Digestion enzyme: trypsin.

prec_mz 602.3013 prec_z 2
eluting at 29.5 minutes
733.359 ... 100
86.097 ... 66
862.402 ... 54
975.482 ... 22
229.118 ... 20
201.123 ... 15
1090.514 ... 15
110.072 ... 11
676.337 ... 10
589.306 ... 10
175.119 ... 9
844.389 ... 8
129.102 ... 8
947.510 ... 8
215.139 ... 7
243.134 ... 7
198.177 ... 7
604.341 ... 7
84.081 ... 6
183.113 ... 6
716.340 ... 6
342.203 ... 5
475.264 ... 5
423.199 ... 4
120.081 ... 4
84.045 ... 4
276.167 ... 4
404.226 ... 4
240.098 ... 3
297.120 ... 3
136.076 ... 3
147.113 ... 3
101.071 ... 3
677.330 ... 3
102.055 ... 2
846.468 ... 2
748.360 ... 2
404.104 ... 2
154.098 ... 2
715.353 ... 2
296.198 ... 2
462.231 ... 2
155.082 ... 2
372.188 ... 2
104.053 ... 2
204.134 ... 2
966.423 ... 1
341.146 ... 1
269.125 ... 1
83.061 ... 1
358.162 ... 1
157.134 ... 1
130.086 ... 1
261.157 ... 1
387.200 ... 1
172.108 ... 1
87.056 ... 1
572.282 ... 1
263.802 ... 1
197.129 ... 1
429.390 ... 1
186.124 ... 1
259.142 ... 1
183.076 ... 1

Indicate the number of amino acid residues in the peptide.
The peptide has 11 residues.

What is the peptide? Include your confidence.
LDLEGSNAQTR, 99%

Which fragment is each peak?
175.119 -> y1 | 276.167 -> y2 | 404.226 -> y3 | 475.264 -> y4 | 589.306 -> y5 | 676.337 -> y6 | 733.359 -> y7 | 862.402 -> y8 | 975.482 -> y9 | 1090.514 -> y10 | 229.118 -> b2 | 342.203 -> b3 | 259.142 -> y2-NH3 | 387.200 -> y3-NH3 | 572.282 -> y5-NH3 | 715.353 -> y7-H2O | 716.340 -> y7-NH3 | 844.389 -> y8-H2O | 201.123 -> a2 | 215.139 -> internal LE-CO | 243.134 -> internal LE | 358.162 -> internal DLE | 84.045 -> Imm-E-H2O | 86.097 -> Imm-L/I | 87.056 -> Imm-N | 101.071 -> Imm-Q | 102.055 -> Imm-E